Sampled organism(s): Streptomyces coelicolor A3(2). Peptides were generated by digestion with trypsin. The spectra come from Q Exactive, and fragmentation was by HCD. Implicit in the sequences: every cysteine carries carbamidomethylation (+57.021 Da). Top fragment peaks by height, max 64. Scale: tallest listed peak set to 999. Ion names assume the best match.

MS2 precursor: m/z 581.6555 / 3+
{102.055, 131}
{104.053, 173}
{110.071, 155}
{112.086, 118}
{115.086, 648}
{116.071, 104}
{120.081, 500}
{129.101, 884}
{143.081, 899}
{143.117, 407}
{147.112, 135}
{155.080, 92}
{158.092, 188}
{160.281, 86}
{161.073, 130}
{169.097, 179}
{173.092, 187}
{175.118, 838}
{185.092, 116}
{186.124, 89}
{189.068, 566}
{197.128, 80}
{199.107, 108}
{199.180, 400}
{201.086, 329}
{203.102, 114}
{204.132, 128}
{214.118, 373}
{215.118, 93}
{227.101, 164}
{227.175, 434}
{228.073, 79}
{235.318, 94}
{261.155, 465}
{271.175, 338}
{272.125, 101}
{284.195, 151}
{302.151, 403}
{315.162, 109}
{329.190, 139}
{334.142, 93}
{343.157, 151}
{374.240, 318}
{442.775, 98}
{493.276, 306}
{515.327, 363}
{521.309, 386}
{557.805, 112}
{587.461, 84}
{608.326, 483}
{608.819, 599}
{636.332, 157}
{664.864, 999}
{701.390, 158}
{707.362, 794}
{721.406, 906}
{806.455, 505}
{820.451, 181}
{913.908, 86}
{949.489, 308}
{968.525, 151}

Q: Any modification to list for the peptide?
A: Nope.

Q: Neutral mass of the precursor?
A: Mass (neutral) 1741.945 Da, computed as (m/z − 1.00728) × 3.

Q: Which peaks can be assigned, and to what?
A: imm. E 102.055, imm. M 104.053, imm. R-NH3 112.086, y1-NH3 158.092, a2 161.073, y1 175.118, b2 189.068, y2-NH3 271.175, internal GIL 284.195, b3 302.151, y10^2 493.276, y5 515.327, y12^2 608.326, y13^2 664.864, y7 701.390, y14^2 721.406, y16^2 806.455, y10-NH3 968.525

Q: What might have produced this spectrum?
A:
1) MGILLTEGARGEGGILR - 99%

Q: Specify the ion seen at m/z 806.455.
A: The m/z 806.455 peak is y16^2, meaning the last 16 residues (GILLTEGARGEGGILR), charge 2+.

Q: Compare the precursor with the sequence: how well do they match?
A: Referenced to the computed m/z of 581.6576, the error is -3.6 ppm.

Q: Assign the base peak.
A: m/z 664.864 = y13^2; the last 13 residues (LTEGARGEGGILR), charge 2+.